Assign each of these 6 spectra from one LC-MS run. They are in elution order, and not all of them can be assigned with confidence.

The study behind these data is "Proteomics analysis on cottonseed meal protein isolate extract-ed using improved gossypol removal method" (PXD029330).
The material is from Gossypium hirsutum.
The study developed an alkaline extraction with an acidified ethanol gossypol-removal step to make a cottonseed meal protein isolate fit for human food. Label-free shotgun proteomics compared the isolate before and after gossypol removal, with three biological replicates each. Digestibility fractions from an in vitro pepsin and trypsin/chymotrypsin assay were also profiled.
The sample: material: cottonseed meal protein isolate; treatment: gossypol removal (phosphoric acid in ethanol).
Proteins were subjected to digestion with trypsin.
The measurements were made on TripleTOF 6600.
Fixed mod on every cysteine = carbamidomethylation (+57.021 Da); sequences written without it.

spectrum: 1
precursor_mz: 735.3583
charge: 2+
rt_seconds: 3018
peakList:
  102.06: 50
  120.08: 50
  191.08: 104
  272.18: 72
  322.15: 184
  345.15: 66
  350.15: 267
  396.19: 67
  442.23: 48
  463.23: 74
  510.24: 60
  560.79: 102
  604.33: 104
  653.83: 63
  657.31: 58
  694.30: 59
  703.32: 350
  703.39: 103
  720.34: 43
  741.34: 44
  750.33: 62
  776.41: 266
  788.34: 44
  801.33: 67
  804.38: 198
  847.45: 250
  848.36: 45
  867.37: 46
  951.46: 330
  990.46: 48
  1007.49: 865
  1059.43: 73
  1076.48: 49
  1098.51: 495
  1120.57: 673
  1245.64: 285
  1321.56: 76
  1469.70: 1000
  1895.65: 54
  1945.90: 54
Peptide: YWLCAATEQSIK
P(correct): 99%
Assignments:
604.33 → y5
776.41 → y7
847.45 → y8
1007.49 → y9
1120.57 → y10
560.79 → y10^2
653.83 → y11^2
350.15 → b2
463.23 → b3
694.30 → b5
990.46 → y9-NH3
848.36 → b7-H2O
322.15 → a2
102.06 → imm E

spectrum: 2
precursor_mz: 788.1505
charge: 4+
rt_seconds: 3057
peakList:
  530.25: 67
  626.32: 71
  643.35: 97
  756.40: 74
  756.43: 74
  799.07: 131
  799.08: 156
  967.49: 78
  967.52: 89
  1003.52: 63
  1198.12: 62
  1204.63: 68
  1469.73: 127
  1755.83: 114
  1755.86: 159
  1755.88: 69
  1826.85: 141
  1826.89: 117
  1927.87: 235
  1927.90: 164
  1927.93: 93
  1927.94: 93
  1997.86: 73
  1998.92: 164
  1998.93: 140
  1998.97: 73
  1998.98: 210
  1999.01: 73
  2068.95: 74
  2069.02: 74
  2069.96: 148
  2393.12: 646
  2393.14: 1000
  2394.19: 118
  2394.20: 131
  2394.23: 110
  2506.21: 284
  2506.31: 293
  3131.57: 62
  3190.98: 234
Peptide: ATGSNVIIPGGLAATAQSAAAHNATLDRDEEK
P(correct): 90%
Assignments:
1755.83 → y16
1826.85 → y17
1927.90 → y18
1998.93 → y19
2069.96 → y20
2394.19 → y24
530.25 → b6
643.35 → b7
756.43 → b8
967.52 → b11
626.32 → b7-NH3

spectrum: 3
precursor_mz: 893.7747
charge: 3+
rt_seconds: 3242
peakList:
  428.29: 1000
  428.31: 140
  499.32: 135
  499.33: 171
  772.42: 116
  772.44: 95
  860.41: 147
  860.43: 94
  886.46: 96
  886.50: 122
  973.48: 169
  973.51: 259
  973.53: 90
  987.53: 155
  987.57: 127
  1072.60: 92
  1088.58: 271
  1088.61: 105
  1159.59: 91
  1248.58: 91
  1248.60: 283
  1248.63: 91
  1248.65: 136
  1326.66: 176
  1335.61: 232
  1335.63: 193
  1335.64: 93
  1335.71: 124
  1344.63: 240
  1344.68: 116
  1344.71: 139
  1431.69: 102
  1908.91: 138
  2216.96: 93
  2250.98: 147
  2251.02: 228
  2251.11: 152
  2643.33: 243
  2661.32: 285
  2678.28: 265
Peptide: EYKPDLNIVSNASCTTNCLAPLAK
P(correct): 90%
Assignments:
428.29 → y4
499.32 → y5
772.44 → y7
987.53 → y9
1088.58 → y10
1248.60 → y11
1335.64 → y12
860.41 → b7
973.51 → b8
1159.59 → b10
1344.68 → b12
1431.69 → b13
1326.66 → b12-H2O

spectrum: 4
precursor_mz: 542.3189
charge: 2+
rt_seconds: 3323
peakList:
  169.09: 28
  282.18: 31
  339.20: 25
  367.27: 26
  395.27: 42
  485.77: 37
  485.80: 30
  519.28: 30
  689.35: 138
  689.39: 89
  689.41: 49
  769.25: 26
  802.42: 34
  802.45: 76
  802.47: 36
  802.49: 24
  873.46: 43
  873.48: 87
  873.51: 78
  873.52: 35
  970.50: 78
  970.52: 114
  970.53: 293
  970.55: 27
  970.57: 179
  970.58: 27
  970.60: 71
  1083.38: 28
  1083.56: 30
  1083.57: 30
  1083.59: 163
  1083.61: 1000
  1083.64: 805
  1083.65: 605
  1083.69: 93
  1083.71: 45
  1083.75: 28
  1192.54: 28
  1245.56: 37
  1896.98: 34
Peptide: IPAIGLGTWR
P(correct): 90%
Assignments:
519.28 → y4
689.39 → y6
802.45 → y7
873.51 → y8
970.55 → y9
282.18 → b3
395.27 → b4
1083.64 → precursor

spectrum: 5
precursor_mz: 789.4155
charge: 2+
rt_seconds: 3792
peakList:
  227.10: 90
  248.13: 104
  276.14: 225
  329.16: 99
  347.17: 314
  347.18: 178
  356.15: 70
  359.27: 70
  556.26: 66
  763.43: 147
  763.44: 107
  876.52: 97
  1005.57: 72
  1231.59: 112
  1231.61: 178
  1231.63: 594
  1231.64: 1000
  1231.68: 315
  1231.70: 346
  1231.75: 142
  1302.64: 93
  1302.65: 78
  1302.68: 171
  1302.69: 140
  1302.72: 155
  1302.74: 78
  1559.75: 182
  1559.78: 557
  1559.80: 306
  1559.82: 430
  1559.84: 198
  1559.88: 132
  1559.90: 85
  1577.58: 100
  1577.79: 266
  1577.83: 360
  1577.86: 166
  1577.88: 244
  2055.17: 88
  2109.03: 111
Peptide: QFAPEEISSMVLVK
P(correct): 90%
Assignments:
359.27 → y3
763.44 → y7
876.52 → y8
1005.57 → y9
1231.68 → y11
1302.69 → y12
276.14 → b2
347.17 → b3
329.16 → b3-H2O
1577.83 → precursor

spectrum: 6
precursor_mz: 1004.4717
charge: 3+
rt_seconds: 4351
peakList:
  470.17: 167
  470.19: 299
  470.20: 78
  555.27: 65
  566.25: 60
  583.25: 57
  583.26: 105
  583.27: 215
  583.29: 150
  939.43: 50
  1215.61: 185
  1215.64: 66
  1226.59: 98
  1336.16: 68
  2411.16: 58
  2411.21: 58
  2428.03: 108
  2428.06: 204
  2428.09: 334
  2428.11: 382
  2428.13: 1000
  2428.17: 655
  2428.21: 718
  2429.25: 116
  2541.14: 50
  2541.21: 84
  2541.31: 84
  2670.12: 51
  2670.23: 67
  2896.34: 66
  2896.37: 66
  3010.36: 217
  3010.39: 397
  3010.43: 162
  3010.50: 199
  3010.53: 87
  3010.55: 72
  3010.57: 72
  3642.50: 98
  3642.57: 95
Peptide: NPEEIPWGETGAEYIVESTGVFTDKDK
P(correct): 60%
Assignments:
1226.59 → y11
1336.16 → y24^2
470.19 → b4
583.27 → b5
2411.16 → y22-H2O
566.25 → b5-NH3
555.27 → a5